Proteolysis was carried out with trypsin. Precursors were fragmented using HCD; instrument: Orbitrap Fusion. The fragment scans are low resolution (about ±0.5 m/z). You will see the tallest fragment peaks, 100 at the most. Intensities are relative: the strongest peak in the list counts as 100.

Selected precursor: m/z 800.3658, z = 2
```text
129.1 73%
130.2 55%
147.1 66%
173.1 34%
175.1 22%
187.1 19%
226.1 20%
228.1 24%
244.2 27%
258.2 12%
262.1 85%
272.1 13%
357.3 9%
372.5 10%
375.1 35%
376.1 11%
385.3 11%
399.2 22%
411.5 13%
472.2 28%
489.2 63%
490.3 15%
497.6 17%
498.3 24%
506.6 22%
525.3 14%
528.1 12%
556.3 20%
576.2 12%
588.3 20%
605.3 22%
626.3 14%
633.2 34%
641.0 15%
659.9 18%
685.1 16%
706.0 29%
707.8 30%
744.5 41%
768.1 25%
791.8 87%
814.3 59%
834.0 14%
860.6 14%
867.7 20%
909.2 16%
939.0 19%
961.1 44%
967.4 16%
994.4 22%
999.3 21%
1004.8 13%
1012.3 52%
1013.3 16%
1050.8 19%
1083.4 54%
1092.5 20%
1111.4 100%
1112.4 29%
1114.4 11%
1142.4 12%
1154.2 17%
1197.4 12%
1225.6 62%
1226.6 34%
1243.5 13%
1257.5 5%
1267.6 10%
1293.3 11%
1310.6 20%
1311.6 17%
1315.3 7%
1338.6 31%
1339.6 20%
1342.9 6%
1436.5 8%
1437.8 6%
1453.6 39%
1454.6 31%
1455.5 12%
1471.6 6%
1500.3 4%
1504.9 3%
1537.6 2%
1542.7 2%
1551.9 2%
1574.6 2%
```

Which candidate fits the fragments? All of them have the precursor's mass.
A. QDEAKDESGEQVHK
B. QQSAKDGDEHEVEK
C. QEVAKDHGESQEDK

C, sequence QEVAKDHGESQEDK.

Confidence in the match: 99%
Peaks accounted for: 147.1 -> y1; 262.1 -> y2; 1243.5 -> y11; 1471.6 -> y13; 556.3 -> b5; 994.4 -> b9; 605.3 -> b11++; 1338.6 -> b12; 1453.6 -> b13; 129.1 -> y1-H2O; 244.2 -> y2-H2O; 588.3 -> y5-H2O; 1436.5 -> b13-NH3; 1339.6 -> b12 isotope; 1454.6 -> b13 isotope